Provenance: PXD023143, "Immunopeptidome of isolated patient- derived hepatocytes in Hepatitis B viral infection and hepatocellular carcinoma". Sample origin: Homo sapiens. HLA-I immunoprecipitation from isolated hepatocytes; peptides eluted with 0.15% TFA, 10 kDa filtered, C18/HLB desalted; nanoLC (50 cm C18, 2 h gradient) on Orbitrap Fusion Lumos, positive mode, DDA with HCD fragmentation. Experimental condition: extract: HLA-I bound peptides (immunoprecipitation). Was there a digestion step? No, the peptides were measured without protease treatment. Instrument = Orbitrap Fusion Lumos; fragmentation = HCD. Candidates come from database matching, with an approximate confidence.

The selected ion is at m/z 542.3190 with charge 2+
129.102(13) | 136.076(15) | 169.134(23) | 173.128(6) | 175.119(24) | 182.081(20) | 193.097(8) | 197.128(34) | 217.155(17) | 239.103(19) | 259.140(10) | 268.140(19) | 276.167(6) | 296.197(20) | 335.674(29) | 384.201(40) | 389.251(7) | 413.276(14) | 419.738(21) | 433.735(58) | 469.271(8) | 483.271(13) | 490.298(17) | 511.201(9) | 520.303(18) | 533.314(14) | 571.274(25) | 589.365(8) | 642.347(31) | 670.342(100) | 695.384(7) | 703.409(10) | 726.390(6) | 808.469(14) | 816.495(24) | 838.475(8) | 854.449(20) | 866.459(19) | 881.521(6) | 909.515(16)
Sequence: (pyro)-QRLNVTITR - firm
Modified residues: cyclisation to pyroglutamate on the N-terminus
Theoretical neutral mass: 1082.6196 Da
Backbone bonds with an ion: 7 of 8
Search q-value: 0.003
Protein match: Probable helicase senataxin (SETX, Q7Z333)
Protein positions: 2406-2414
Organism: Homo sapiens
Observed mass: 1082.623 Da
Peak annotations: 175.119 y1; 276.167 y2; 389.251 y3; 490.298 y4; 589.365 y5; 703.409 y6; 816.495 y7; 268.140 b2; 695.384 b6; 808.469 b7; 909.515 b8; 259.140 y2-NH3; 881.521 a8; 533.314 p-H2O^2+